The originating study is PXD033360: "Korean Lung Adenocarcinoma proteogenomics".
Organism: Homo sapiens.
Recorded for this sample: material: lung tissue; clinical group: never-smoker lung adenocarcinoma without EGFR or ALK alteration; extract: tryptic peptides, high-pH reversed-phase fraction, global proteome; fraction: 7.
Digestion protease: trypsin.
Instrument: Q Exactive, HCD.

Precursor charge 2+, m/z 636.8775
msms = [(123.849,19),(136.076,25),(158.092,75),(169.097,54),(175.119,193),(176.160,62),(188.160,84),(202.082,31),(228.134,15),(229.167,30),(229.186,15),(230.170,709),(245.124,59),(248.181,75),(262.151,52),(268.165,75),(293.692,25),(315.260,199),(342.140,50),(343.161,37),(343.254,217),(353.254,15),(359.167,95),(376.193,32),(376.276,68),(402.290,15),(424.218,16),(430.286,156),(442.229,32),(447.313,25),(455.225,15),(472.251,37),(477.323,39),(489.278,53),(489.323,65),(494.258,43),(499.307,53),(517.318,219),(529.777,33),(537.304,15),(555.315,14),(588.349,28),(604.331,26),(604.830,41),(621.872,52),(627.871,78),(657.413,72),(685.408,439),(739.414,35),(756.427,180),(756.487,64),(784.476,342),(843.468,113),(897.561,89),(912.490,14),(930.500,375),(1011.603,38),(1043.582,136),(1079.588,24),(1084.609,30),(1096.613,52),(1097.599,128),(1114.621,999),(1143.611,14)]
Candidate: [+229.1629]-LSSPAVINSR
Assignment confidence: very strong, 99%
Modifications: a TMT 6/10/11-plex tag on the N-terminus | Chemical formula: C52[13C]4H98N15[15N]O17 | Precursor mass error: +0.3 ppm | Share of listed intensity explained: 63% | Protein: Trypsin-2 (PRSS2, P07478) | Residues: 113-122 | Species: Homo sapiens | Residues the ladder does not order: P4-A5
Fragment ions: 158.092 is y1-NH3, 169.097 is int PA, 175.119 is y1, 202.082 is int NS, 228.134 is int IN, 230.170 is cleaved tag, 245.124 is y2-NH3, 262.151 is y2, 268.165 is int PAV, 315.260 is a1, 343.161 is int SSPA, 343.254 is b1, 359.167 is y3-NH3, 376.193 is y3, 402.290 is a2, 430.286 is b2, 472.251 is y4-NH3, 489.278 is y4, 489.323 is a3, 499.307 is b3-H2O, 517.318 is b3, 588.349 is y5, 627.871 is p-H2O^2, 657.413 is a5, 685.408 is b5, 739.414 is y7-NH3, 756.487 is a6, 784.476 is b6, 843.468 is y8, 897.561 is b7, 912.490 is y9-H2O, 930.500 is y9, 1011.603 is b8